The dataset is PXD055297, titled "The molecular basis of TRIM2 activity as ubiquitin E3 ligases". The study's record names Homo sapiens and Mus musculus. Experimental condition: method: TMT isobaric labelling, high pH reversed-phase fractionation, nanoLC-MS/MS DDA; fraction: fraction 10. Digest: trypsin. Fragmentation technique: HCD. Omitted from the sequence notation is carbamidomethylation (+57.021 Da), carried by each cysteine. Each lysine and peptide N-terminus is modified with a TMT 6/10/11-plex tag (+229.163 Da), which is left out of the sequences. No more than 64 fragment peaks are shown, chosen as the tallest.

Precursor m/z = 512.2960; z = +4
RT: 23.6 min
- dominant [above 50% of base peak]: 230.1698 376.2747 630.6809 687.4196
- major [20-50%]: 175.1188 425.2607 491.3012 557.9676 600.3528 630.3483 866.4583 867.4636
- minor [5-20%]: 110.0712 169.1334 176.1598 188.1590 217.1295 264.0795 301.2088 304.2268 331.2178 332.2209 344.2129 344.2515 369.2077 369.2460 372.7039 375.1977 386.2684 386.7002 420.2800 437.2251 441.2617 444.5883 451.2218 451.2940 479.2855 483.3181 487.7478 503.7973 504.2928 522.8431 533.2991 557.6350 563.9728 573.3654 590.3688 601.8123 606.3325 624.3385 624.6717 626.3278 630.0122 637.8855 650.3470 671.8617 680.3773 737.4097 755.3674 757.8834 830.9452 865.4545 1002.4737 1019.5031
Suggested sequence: RPCEETKPVDK
Probability correct: 0.99
Alternative assignments: none
Chemical formula: C80[13C]12H155N20[15N]3O26S; Error: +0.0 ppm; Backbone bonds with an ion: 9 of 10; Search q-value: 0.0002; Source protein: E3 ubiquitin-protein ligase RBBP6 (Rbbp6, P97868); Protein positions: 1553-1563; Order not fixed by the main ion series: C3-E4
Annotation:
* 376.2747 = y1
* 491.3012 = y2
* 590.3688 = y3
* 687.4196 = y4
* 344.2129 = y4++
* 522.8431 = y5++
* 573.3654 = y6++
* 637.8855 = y7++
* 830.9452 = y10++
* 386.2684 = b1
* 483.3181 = b2
* 386.7002 = b4++
* 451.2218 = b5++
* 1002.4737 = b6
* 680.3773 = b7++
* 557.6350 = b10+++
* 626.3278 = b3-NH3
* 755.3674 = b4-NH3
* 671.8617 = b7-NH3++
* 230.1698 = intact tag
* 557.9676 = b10+++ isotope